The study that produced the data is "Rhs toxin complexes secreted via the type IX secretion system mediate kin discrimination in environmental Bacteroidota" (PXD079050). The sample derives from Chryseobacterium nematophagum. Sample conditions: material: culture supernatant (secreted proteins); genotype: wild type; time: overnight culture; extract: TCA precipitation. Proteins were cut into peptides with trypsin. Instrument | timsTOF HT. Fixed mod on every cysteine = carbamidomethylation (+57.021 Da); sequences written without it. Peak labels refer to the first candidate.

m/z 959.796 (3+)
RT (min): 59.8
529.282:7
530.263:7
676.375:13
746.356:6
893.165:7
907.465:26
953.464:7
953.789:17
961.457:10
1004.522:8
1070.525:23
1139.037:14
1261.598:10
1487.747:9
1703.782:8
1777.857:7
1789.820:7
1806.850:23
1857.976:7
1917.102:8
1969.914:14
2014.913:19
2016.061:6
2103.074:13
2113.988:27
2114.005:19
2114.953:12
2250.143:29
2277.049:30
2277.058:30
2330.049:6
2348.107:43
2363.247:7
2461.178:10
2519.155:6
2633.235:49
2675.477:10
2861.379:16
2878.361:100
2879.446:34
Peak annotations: 676.38 [y6], 907.47 [y9], 1070.53 [y10], 2014.91 [y18], 2277.06 [y20], 1139.04 [y20²⁺], 2348.11 [y21], 2461.18 [y22], 529.28 [b5], 1806.85 [b16], 1969.91 [b17], 2113.99 [b19], 746.36 [b7-NH3], 1789.82 [b16-NH3], 953.46 [p-H2O³⁺], 953.79 [p-NH3³⁺]
Sequence: MLNGLAYVSYHTNDNLYGSSPYGALR isolated at M+1
Est. probability: 85%
Other contenders: MLN[+0.9840]GLAYVSYHTNDNLYGSSPYGALR (confidence 5%)
The 1 Da shift has two readings: isotope or deamidation.
Monoisotopic mass: 2875.3599 Da
Explained intensity: 41%
Cleavages seen: 8 of 25
Measured neutral mass: 2876.366 Da (M+1 peak)
Residues whose order the peaks leave open: M1-G4, Y7-V8, S9-L16, G18-S19, P21-R26